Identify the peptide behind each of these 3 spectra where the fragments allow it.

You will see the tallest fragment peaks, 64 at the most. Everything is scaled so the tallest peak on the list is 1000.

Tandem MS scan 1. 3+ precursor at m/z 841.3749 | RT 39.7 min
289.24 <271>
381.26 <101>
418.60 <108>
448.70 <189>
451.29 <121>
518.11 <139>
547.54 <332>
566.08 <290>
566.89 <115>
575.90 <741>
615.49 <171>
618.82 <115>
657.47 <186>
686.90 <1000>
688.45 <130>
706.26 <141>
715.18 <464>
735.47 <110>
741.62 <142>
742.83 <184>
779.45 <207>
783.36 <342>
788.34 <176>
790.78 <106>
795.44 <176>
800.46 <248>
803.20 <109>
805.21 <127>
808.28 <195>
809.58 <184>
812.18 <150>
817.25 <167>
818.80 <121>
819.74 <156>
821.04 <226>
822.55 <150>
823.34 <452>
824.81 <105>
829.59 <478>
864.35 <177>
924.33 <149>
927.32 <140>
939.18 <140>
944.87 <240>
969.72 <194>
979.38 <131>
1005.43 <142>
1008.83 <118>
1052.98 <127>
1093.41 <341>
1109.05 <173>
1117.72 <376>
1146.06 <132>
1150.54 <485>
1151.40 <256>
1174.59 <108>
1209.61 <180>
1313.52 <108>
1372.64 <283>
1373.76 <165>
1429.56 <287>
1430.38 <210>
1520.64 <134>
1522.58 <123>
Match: [+304.2071]-NMGGPYGGGNYGPGGSGGS[+27.9949]GGYGGR - 35%
Assignments:
289.24: y3
547.54: y13(2+)
566.08: y6
566.89: y6 13C
575.90: y14(2+)
657.47: y15(2+)
686.90: b11(2+)
715.18: b12(2+)
742.83: y17(2+)
783.36: b14-H2O(2+)
795.44: y9
821.04: b15(2+)
864.35: b16(2+) or y10-H2O
924.33: b6
939.18: y11
979.38: b19(2+) or y12-NH3
1093.41: y13
1117.72: b22(2+)
1146.06: b23(2+)
1150.54: y14
1151.40: y14 13C
1174.59: b24(2+)
1209.61: b10
1313.52: y15
1372.64: b11
1373.76: b11 13C
1429.56: b12
1430.38: b12 13C

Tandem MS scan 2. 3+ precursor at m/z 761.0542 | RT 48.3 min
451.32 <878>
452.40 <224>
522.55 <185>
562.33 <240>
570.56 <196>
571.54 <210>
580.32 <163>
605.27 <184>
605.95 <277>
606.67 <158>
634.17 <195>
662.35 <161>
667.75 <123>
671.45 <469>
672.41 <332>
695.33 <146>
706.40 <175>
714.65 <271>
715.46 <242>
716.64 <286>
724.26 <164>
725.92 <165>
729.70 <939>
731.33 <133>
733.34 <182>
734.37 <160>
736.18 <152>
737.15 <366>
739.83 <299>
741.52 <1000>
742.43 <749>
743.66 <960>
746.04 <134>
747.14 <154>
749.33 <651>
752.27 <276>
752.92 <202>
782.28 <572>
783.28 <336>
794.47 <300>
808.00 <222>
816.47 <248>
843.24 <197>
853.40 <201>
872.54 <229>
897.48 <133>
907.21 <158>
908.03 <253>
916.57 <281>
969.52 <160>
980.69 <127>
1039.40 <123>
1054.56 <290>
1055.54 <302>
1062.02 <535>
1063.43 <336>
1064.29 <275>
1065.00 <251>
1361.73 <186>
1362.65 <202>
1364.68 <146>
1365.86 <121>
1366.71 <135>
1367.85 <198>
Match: [+304.2071]-GTSFEAAATSGGSAS[+27.9949]SEK[+304.2071] - 45%; else [+304.2071]-GTSFEAAATSGGSASS[+27.9949]EK[+304.2071] - 40%
Localization is not certain.
Assignments, taking the likeliest candidate:
451.32: y1
452.40: y1 13C
571.54: y9(2+)
580.32: y2
662.35: b12-H2O(2+)
671.45: b12(2+)
741.52: b14-H2O(2+)
782.28: y4
783.28: y4 13C
808.00: b15(2+)
853.40: y5
897.48: b6
1039.40: b8
1054.56: y8

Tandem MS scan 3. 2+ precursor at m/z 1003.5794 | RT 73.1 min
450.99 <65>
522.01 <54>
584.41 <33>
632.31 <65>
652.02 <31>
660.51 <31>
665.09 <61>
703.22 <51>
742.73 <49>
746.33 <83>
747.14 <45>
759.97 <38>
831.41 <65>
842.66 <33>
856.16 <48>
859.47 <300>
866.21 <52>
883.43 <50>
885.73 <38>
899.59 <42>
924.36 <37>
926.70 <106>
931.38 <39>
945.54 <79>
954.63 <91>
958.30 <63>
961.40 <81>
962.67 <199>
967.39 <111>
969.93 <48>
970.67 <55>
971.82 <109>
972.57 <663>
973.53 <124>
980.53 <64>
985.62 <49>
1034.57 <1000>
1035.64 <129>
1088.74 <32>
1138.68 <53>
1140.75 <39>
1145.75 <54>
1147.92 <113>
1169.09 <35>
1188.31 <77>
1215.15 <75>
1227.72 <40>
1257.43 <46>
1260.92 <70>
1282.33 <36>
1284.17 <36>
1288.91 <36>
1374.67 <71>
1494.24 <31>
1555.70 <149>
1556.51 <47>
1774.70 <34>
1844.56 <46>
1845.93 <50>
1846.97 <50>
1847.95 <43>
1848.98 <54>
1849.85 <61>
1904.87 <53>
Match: [+304.2071]-GAAQNIIPAST[+27.9949]GAAK[+304.2071] - 75%; else [+304.2071]-GAAQNIIPAS[+27.9949]TGAAK[+304.2071] - 10%
Localization is not certain.
Assignments, taking the likeliest candidate:
746.33: b5
747.14: b5 13C
831.41: a6
859.47: b6
954.63: b7-H2O
972.57: b7
973.53: b7 13C
1034.57: y8
1035.64: y8 13C
1140.75: b9
1147.92: y9
1227.72: b10
1374.67: y11
1555.70: b14
1556.51: b14 13C

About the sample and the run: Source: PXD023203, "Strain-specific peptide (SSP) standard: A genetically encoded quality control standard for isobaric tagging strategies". Species sampled: Mus musculus. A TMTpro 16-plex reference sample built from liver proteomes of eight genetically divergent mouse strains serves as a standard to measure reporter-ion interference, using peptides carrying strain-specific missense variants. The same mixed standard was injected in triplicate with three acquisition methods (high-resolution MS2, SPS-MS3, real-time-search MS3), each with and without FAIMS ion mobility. The sample: material: liver; mixed channels: liver from 8 mouse strains (129S1/SvImJ, A/J, C57BL/6J, CAST/EiJ, NOD/ShiLtJ, NZO/HlLtJ, PWK/PhJ, WSB/EiJ). The proteins underwent trypsin digestion. The instrument in this experiment was Orbitrap Eclipse; ions were fragmented by CID. The fragment scans are low resolution (about ±0.5 m/z).